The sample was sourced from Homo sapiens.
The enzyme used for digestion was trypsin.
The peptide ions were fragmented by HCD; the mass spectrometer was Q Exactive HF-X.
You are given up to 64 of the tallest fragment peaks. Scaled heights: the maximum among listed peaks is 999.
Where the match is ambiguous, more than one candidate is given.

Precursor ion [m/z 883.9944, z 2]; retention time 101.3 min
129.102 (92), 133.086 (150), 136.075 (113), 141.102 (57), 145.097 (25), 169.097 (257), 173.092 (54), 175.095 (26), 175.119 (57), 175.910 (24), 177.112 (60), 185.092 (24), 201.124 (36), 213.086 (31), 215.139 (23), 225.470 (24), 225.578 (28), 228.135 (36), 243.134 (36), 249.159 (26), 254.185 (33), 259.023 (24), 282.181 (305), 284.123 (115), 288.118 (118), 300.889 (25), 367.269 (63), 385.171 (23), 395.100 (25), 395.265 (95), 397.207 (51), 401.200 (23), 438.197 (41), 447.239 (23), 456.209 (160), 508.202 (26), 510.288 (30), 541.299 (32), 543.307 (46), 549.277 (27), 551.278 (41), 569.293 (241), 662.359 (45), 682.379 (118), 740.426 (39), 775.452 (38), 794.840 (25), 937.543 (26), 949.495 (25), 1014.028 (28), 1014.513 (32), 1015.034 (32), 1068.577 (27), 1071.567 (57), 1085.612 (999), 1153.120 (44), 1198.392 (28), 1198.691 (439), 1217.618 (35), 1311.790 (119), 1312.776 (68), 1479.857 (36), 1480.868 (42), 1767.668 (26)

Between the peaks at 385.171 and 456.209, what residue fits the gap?
The distance between the peaks is 71.038, which fits the residue mass of alanine (A), 71.037.

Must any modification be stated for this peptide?
No, none.

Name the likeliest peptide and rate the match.
TADPAILPNVLICLASR
Confidence: very strong

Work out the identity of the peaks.
141.10 int PA-CO, 145.10 a_2, 169.10 int PA, 173.09 b_2, 175.12 y_1, 185.09 int DP-CO, 213.09 int DP, 282.18 int PAI, 284.12 int ADP, 288.12 b_3, 385.17 b_4, 395.27 int PAIL, 397.21 int DPAI, 438.20 b_5-H2O, 456.21 b_5, 541.30 a_6, 543.31 y_10 2+, 549.28 y_5, 551.28 b_6-H2O, 569.29 b_6, 662.36 y_6, 682.38 b_7, 740.43 y_14 2+, 775.45 y_7, 1068.58 y_10-NH3, 1085.61 y_10, 1198.69 y_11, 1311.79 y_12, 1479.86 y_14, 1480.87 y_14 isotope